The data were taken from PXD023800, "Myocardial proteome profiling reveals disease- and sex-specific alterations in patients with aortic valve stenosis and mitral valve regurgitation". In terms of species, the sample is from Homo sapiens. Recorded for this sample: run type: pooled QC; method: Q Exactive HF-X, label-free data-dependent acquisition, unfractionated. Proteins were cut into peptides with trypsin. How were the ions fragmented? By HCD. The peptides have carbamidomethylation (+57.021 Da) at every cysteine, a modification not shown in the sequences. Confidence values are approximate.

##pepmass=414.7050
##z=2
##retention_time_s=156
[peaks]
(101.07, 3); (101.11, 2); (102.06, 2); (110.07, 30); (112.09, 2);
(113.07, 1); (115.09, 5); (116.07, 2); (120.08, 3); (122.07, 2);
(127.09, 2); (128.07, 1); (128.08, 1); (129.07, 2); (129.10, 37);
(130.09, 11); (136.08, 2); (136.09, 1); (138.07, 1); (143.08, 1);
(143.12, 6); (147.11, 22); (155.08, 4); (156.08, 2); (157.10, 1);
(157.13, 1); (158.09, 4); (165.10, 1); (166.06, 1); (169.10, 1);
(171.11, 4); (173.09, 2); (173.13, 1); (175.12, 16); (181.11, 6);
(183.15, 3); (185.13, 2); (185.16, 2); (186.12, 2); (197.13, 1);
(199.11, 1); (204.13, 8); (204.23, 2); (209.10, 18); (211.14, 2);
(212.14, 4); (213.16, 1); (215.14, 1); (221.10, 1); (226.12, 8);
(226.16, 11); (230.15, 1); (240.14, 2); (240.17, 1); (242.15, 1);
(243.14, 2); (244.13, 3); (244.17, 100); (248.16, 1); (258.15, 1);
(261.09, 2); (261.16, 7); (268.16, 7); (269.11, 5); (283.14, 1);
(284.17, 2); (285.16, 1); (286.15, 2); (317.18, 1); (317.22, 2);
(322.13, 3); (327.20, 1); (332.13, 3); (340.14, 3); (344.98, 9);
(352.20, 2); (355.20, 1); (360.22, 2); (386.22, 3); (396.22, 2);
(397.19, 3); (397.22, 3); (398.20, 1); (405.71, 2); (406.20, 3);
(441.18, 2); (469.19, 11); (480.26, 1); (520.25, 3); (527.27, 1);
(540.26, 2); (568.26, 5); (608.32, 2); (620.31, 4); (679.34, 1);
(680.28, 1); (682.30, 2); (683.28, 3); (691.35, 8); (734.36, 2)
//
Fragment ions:
147.11 → y1
261.16 → y2
360.22 → y3
620.31 → y5
691.35 → y6
209.10 → b2
340.14 → b3
469.19 → b4
568.26 → b5
682.30 → b6
129.10 → y1-H2O
130.09 → y1-NH3
244.13 → y2-NH3
322.13 → b3-H2O
181.11 → a2
540.26 → a5
405.71 → parent-H2O++
332.13 → int AME
101.11 → Imm-K
102.06 → Imm-E
110.07 → Imm-H
Peptide: HAMEVNK - almost certain
PTMs: none | Precursor mass error: -0.6 ppm | Share of listed intensity explained: 38% | Bond coverage: 6 of 6 | From protein: Nebulette (NEBL, O76041) | Location: 150-156 | Protein's organism: Homo sapiens